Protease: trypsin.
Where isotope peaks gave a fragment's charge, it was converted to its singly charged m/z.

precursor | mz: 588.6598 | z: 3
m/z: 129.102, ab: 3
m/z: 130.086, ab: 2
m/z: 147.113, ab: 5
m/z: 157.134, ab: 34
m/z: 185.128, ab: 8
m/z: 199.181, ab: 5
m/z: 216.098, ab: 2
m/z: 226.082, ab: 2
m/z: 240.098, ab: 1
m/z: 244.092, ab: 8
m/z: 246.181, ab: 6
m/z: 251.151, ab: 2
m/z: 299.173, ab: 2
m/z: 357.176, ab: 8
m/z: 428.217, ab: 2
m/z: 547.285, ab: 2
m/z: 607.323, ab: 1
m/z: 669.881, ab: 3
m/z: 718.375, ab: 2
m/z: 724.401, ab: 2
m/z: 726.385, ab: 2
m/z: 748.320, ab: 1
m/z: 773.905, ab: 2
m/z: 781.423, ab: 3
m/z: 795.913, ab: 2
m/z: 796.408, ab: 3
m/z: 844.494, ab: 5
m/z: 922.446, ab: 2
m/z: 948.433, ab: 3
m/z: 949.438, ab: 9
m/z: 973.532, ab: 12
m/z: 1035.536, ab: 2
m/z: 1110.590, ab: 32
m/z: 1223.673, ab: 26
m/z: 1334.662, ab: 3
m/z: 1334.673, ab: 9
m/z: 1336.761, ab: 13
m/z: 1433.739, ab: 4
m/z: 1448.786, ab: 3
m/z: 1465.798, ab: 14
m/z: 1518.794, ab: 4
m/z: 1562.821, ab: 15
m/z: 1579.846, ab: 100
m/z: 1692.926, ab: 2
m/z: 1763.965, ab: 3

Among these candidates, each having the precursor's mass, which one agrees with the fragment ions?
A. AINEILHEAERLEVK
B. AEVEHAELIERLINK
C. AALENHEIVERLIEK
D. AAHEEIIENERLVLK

Answer: A
Series b and y, matched ions: 14 for A, 2 for B, 2 for C and 2 for D.

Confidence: 99%
Marked peaks: 129.102 (y(1)-H2O+); 130.086 (y(1)-NH3+); 147.113 (y(1)+); 157.134 (a(2)+); 185.128 (b(2)+); 216.098 (NE-CO internal); 226.082 (NE-H2O internal); 244.092 (NE internal); 246.181 (y(2)+); 251.151 (LH internal); 299.173 (b(3)+); 357.176 (INE internal); 428.217 (b(4)+); 547.285 (y(9)-NH3++); 724.401 (y(12)-H2O++); 781.423 (y(13)-H2O++); 844.494 (y(7)+); 973.532 (y(8)+); 1110.590 (y(9)+); 1223.673 (y(10)+); 1336.761 (y(11)+); 1448.786 (y(12)-NH3+); 1465.798 (y(12)+); 1518.794 (b(13)+); 1562.821 (y(13)-NH3+); 1579.846 (y(13)+); 1692.926 (y(14)+); 1763.965 (p+)